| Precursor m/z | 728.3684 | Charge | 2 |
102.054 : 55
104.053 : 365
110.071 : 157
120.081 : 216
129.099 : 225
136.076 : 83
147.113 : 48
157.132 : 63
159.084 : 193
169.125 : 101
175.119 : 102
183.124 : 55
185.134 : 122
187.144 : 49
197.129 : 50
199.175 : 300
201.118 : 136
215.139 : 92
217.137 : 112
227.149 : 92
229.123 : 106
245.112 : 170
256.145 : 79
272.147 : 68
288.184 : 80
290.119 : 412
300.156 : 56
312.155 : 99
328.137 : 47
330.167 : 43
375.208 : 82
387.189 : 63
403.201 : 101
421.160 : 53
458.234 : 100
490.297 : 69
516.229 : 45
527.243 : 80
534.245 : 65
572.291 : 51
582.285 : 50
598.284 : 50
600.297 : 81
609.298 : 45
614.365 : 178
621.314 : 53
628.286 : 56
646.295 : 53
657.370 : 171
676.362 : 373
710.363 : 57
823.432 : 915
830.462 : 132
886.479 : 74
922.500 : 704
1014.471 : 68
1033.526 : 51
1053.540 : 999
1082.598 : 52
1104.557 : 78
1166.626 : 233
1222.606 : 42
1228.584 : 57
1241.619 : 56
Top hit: TGMIMVFGEITTR
Posterior probability: 99%
PTMs: none | Bonds covered: 7 of 12 | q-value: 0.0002 | Residues the ladder does not order: T1-M3, G8-E9, I10-T12
Peak identities:
102.054  imm. E
104.053  imm. M
120.081  imm. F
175.119  y1
187.144  internal-IT-28
197.129  internal-IT-18
215.139  internal-IT
290.119  b3
300.156  internal-GEI
375.208  a4
403.201  b4
490.297  y4
516.229  b5-18
534.245  b5
676.362  y6
823.432  y7
922.500  y8
1053.540  y9
1166.626  y10

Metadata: Digestion: trypsin.